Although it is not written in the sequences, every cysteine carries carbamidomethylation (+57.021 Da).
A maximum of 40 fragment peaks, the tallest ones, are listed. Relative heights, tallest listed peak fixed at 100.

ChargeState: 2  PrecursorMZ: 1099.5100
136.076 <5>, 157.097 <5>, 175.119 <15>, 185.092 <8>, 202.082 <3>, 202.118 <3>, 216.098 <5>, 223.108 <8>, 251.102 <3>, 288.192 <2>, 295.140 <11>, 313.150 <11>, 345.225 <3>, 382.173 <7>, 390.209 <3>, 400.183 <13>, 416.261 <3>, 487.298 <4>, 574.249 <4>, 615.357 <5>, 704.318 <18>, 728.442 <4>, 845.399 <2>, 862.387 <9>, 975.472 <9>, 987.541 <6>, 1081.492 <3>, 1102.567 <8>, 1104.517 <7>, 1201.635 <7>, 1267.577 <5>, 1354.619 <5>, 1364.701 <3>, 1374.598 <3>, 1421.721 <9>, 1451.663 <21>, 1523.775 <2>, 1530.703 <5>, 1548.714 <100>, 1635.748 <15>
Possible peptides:
  NSNGTDSTGYVDCVIQAAAVR [0.99]
Formula: C89H144N28O35S
Error: -0.7 ppm
Intensity explained: 20%
Backbone bonds with an ion: 12 of 20
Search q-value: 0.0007
Observed mass: 2197.005 Da
Annotation: 136.08 is immonium Y | 175.12 is y1 | 202.08 is b2 | 345.23 is y3 | 416.26 is y4 | 487.30 is y5 | 615.36 is y6 | 728.44 is y7 | 987.54 is y9 | 1102.57 is y10 | 1201.64 is y11 | 1364.70 is y12 | 1421.72 is y13

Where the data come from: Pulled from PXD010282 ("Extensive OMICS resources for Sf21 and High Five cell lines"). Organisms in this study: Spodoptera frugiperda and Trichoplusia ni. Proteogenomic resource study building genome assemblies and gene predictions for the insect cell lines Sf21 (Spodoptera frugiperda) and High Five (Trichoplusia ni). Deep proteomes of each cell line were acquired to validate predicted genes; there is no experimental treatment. Protease: trypsin. The software merged each recognised isotope cluster into one peak at charge 1.